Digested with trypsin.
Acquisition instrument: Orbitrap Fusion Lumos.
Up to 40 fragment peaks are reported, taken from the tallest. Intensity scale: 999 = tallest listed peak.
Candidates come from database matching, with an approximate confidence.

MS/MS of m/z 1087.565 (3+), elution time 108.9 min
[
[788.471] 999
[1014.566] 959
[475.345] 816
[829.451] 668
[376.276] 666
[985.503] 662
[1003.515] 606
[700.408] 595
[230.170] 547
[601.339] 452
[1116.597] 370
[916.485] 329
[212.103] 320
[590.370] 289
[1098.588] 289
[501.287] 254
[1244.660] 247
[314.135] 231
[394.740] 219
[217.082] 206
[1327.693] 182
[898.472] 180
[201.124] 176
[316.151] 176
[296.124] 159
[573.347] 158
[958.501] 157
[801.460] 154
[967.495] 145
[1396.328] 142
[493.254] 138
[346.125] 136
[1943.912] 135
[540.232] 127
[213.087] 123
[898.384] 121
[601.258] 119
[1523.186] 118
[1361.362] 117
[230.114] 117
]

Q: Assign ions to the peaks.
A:
* 788.471 = y5
* 1014.566 = y7
* 475.345 = y2
* 829.451 = b5
* 376.276 = y1
* 985.503 = b7-18
* 1003.515 = b7
* 700.408 = b4
* 230.170 = whole tag
* 601.339 = b3
* 1116.597 = b8
* 916.485 = b6
* 212.103 = internal QT-18
* 590.370 = y3
* 1098.588 = b8-18
* 1244.660 = b9
* 314.135 = internal PTD
* 394.740 = y5(2+)
* 217.082 = internal ES
* 1327.693 = b10-18
* 898.472 = b6-18
* 201.124 = internal SL
* 316.151 = internal VES
* 296.124 = internal PTD-18
* 573.347 = a3
* 801.460 = a5
* 346.125 = internal SEE
* 540.232 = internal PEPTD
* 230.114 = internal QT

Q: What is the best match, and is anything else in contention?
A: (tmt)-LEEVESSLQTVDLSEETQPEPTDVK(tmt) (prob. 99%)

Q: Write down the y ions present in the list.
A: y1, y2, y3, y5 and y7.

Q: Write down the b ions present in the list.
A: b3, b4, b5, b6, b7, b8 and b9.

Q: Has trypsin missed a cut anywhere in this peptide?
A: Missed sites: 0.